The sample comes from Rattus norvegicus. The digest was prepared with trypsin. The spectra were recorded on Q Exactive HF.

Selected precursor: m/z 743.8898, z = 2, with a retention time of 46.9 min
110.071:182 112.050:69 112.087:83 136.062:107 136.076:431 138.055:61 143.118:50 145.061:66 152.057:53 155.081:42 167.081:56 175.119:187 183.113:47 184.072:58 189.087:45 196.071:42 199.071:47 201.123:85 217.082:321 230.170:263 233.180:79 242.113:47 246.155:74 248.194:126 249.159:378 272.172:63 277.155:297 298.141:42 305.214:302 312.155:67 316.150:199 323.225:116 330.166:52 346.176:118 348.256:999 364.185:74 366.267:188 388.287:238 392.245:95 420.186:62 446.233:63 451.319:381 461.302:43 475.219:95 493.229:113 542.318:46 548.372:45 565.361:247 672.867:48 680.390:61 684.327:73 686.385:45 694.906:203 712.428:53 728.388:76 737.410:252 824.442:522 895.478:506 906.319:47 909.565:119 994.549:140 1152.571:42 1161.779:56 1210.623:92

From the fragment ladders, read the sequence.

A neutral mass of 1485.765 Da follows from the precursor at m/z 743.8898 with charge 2+.

Starting from water plus a proton (19.018), the y series reads from the C-terminus:
y1 451.319: +432.301 = K(+304.21)
y2 565.361: +114.042 = N
y3 680.390: +115.029 = D
y4 737.410: +57.020 = G
y5 824.442: +87.032 = S
y6 895.478: +71.036 = A
y7 994.549: +99.071 = V
y9 1210.623: +216.074 = a gap that fits D + T, or E + S (order open)
From the last y ion to the intact peptide (MH+): 276.15 = a gap that fits L/I + Y (order open)

b series (read from the N-terminus; start 1.007, a proton):
b2 277.155: +276.148 = a gap that fits L/I + Y (order open)
b3 364.185: +87.030 = S
b4 493.229: +129.044 = E

These singly charged ions give only part of the sequence: [276.148 Da]SEVASGDNK[+304.2071].

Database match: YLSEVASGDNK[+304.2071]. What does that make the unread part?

YL accounts for the 276.148 gap (calc. 276.147).
Total: 1485.764 Da calculated, 1485.765 Da from the precursor.

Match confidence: 0.99
Fragment matches:
- y1 +K[+304.2071], 451.319
- y2 +N, 565.361
- y3 +D, 680.390
- y4 +G, 737.410
- y5 +S, 824.442
- y6 +A, 895.478
- y7 +V, 994.549
- y9 +SE, 1210.623
- b2 +YL, 277.155
- b3 +S, 364.185
- b4 +E, 493.229
- b3-H2O, 346.176
- b4-H2O, 475.219
- a2, 249.159
- internal-SEV-H2O, 298.141
- internal-LSE-H2O, 312.155
- internal-SEV, 316.150
- internal-LSE, 330.166
- immonium Y, 136.076
- whole tag, 305.214